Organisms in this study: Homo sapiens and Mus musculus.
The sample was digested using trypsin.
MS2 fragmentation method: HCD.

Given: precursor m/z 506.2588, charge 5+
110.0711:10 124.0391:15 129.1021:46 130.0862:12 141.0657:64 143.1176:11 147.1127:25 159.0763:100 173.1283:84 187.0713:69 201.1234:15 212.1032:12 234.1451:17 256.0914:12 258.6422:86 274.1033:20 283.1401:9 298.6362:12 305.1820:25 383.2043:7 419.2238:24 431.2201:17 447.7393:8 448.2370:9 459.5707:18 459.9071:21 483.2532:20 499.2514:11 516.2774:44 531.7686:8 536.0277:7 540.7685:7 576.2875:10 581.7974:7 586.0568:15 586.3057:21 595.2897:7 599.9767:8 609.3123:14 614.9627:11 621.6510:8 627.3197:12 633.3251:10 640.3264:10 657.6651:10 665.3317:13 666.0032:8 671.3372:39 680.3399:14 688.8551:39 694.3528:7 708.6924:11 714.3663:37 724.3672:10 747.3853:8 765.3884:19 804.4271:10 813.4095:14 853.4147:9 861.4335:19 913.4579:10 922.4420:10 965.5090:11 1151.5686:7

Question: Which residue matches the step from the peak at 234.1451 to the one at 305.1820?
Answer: Observed 71.0369, residue mass 71.0371, matched to alanine (A).

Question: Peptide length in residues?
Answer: 24 residues.

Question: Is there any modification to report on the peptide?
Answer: No modifications to list.

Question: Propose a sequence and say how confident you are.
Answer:
1. GESLGIKHEEAPGHRPTTNPNASK: secure, 99%

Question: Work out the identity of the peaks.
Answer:
110.0711	H immonium
129.1021	y1-H2O
130.0862	y1-NH3
147.1127	y1
159.0763	a2
173.1283	internal SL-CO
187.0713	b2
201.1234	internal SL
212.1032	internal NP
234.1451	y2
256.0914	b3-H2O
258.6422	y5 2+
274.1033	b3
283.1401	internal PNA
305.1820	y3
419.2238	y4
459.5707	y13 3+
459.9071	y13 3+ isotope
483.2532	y14 3+
499.2514	y5-NH3
516.2774	y5
531.7686	b10-H2O 2+
540.7685	b10 2+
576.2875	b11 2+
614.9627	y17 3+
633.3251	b18 3+
640.3264	y12 2+
657.6651	y18 3+
671.3372	b19 3+
680.3399	y13-NH3 2+
688.8551	y13 2+
714.3663	y20 3+
724.3672	y14 2+
853.4147	y16 2+
1151.5686	b11

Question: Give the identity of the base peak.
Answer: m/z 159.0763 is a2: the first 2 residues (GE), charge 1+, minus CO.